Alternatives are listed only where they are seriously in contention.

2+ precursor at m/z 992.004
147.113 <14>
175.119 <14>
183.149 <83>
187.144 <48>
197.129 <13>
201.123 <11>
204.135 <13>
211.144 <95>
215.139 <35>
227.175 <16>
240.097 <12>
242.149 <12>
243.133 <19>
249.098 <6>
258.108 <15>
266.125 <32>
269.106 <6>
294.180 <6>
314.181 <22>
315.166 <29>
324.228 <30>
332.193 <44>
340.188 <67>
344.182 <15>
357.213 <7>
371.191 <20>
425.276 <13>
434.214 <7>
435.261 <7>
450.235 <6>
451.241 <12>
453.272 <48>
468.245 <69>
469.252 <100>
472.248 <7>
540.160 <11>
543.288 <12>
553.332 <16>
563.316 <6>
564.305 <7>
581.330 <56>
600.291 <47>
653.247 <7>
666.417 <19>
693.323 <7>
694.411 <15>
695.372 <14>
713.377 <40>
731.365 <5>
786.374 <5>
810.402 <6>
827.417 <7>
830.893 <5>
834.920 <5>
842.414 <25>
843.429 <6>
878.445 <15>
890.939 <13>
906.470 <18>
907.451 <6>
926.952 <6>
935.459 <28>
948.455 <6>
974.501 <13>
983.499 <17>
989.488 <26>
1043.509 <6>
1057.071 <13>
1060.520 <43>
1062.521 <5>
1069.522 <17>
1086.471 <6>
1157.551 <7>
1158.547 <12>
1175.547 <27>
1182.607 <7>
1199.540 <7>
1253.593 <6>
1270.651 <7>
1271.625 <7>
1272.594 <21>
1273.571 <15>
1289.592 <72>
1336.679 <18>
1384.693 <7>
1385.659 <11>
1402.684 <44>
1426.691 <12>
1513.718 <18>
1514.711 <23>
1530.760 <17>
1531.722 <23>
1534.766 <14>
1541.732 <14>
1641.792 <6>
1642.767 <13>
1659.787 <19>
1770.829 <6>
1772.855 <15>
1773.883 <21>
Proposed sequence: LPLEQINDAFELMHQGK
Conf.: confident
PTMs: none
Theoretical neutral mass: 1981.9931 Da
Share of listed intensity explained: 73%
Backbone bonds with an ion: 16 of 16
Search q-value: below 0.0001
Observed mass: 1981.993 Da
Stretches of unproven order: none
Fragment ions: y4 (469.25), b2 (211.14), a2 (183.15), y11 (1289.59), int PLEQ (468.25), int PLE (340.19), b5 (581.33), b4 (453.27), y5 (600.29), y3 (332.19), y12 (1402.68), y9 (1060.52), y6 (713.38), int LE-CO (215.14), int HQ (266.13), b3 (324.23), y3-NH3 (315.17), y16^2+ (935.46), y10 (1175.55), y8 (989.49), y7 (842.41), y13-NH3 isotope (1514.71), y3-H2O (314.18), int LEQ (371.19), y14 (1659.79), a6 (666.42), int LE (243.13), b8-NH3 (906.47), y13-NH3 (1513.72), precursor-NH3^2+ (983.50), a5 (553.33), int EQ (258.11), y15 (1772.86), b6 (694.41), y1 (147.11), int PLEQIN (695.37), a4 (425.28), y2 (204.14), y14-NH3 (1642.77), int QI (242.15), int EQ-H2O (240.10), y4-H2O (451.24), y12-NH3 (1385.66), y10-H2O (1157.55), b4-H2O (435.26), b5-NH3 (564.31), y12-NH3^2+ (693.32), y9-NH3 (1043.51), int MH (269.11), y16-NH3^2+ (926.95), b5-H2O (563.32), b11-NH3 (1253.59), y14-H2O (1641.79)

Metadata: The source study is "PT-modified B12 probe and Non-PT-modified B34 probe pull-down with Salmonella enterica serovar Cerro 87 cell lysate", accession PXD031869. The material is from Salmonella enterica subsp. enterica serovar Cerro. Sample details: strain: Cerro 87; material: cell lysate pull-down; medium: LB; treatment: PT-modified DNA probe B12 pull-down. Digest: trypsin. Measurements were performed with Q Exactive as the instrument.